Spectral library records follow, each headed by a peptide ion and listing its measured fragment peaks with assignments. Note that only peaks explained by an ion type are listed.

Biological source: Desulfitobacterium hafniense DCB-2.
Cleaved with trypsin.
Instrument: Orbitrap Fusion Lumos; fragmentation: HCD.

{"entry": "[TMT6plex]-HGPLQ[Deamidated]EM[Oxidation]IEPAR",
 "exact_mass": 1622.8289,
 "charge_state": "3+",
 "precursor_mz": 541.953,
 "peak_mz": [102.055,110.072,158.093,175.119,184.119,212.630,230.171,261.157,317.699,326.183,339.236,343.210,367.231,382.220,424.252,446.742,454.243,472.253,585.337,606.395,634.390,668.375,735.439,763.433,797.418,892.474],
 "I": [68,70,34,190,51,116,999,156,112,125,34,383,154,177,667,150,34,215,236,98,176,152,68,132,112,76],
 "annotation": ["imm. E","imm. H","y1-NH3","y1","b1++","b2++","whole tag","b3++","b4++","y3-NH3","a1","y3","b1","b5++","b2","b6++","y4-H2O","y4","y5","a4","b4","y6-CH4SO","a5","b5","y7-CH4SO","b6"]}
Confidence in the match: 0.99

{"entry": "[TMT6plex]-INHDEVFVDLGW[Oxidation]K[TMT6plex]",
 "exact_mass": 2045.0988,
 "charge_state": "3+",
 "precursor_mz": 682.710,
 "peak_mz": [110.072,120.081,230.171,297.683,315.261,343.256,346.685,355.197,362.173,376.278,411.206,419.718,429.305,457.299,469.253,542.789,560.342,578.353,594.359,617.363,635.375,709.385,748.459,838.431,863.486,937.499,962.558,1298.663],
 "I": [999,523,927,146,130,248,76,635,54,540,60,795,80,159,339,89,170,61,66,92,203,124,104,159,103,103,72,64],
 "annotation": ["imm. H","imm. F","whole tag","b3++","a1","b1","b4-NH3++","b4++","int(FVD)","y1","b5-NH3++","b5++","a2","b2","b6++","b7++","y2-H2O","y2","b3","y3-H2O","y3","b4","y4","b5","y5","b6","y6","b9"]}
Confidence in the match: 0.90

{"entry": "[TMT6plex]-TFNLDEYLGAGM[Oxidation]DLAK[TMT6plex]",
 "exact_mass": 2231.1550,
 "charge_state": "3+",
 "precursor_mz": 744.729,
 "peak_mz": [102.055,120.081,136.076,171.113,186.088,201.124,205.065,217.082,229.119,230.171,245.077,249.160,263.070,276.102,277.155,303.224,320.092,331.219,333.124,334.177,358.162,359.250,376.155,376.277,391.129,447.314,450.293,478.288,560.399,564.336,592.331,657.416,658.402,675.426,677.421,705.415,758.463,803.416,815.484,820.442,879.483,886.522,921.490,931.474,932.463,943.543,949.485,1007.542,1056.628,1084.554,1094.538,1112.548,1197.637,1225.632,1282.654,1353.691,1354.694],
 "I": [30,14,550,27,41,20,57,14,39,210,61,29,52,15,16,25,118,89,19,17,13,13,19,425,32,687,21,117,309,30,308,14,14,277,79,175,63,21,222,619,56,57,158,20,20,235,999,72,36,155,38,434,26,73,64,16,23],
 "annotation": ["imm. E","imm. F","imm. Y","int(LG)","int(GAG)","int(LD-CO)","int(GM[Oxidation])","int(DE-CO)","int(LD)","whole tag","int(DE)","int(YL-CO)","int(M[Oxidation]D)","int(AGM[Oxidation])","int(YL)","a1","int(GM[Oxidation]D)","b1","int(GAGM[Oxidation])","int(YLG)","int(LDE)","y1-NH3","int(M[Oxidation]DL)","y1","int(AGM[Oxidation]D)","y2","a2","b2","y3","a3","b3","y4-H2O","y4-NH3","y4","a4","b4","y5-CH4SO","b5-NH3","y6-CH4SO","b5","y6","y7-CH4SO","a6","b6-H2O","b6-NH3","y8-CH4SO","b6","y8","y9-CH4SO","a7","b7-H2O","b7","a8","b8","b9","b10","b10 iso1"]}
Confidence in the match: 0.99

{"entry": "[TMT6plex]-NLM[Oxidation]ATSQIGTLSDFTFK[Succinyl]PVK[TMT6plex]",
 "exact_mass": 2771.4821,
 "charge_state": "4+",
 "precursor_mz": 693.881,
 "peak_mz": [101.071,120.081,169.134,187.145,197.129,198.088,201.124,215.140,216.099,221.129,230.171,231.114,249.124,254.151,272.162,286.704,298.141,316.151,344.215,346.141,364.152,376.189,376.278,400.760,429.304,451.184,457.299,475.347,540.337,572.400,604.335,611.374,647.378,675.373,712.422,758.410,776.421,799.454,800.511,845.442,863.453,927.513,947.580,963.516,973.501,991.512,1040.599,1048.628,1104.596,1161.619,1244.657,1262.666],
 "I": [16,119,46,22,23,19,14,19,41,33,87,31,37,45,19,60,14,16,57,17,16,24,338,32,30,13,144,126,48,999,157,37,22,135,37,19,142,25,105,41,71,69,48,30,48,231,31,31,79,18,18,17],
 "annotation": ["imm. Q","imm. F","int(PV-CO)","int(TL-CO)","int(PV)","int(SQ-H2O)","int(LS)","int(TL)","int(SQ)","int(FT-CO)","whole tag","int(FT-H2O)","int(FT)","int(IGT-H2O)","int(IGT)","y3++","int(LSD-H2O)","int(LSD)","b1","int(DFT-H2O)","int(DFT)","int(FK[Succinyl])","y1","y4++","a2","int(SDFT)","b2","y2","b3-CH4SO","y3","b3","b4-CH4SO","a4","b4","b5-CH4SO","b5-H2O","b5","b6-CH4SO","y4","b6-H2O","b6","b7-CH4SO","y5","a7","b7-H2O","b7","b8-CH4SO","y6","b8","b9","b10-H2O","b10"]}
Confidence in the match: 0.90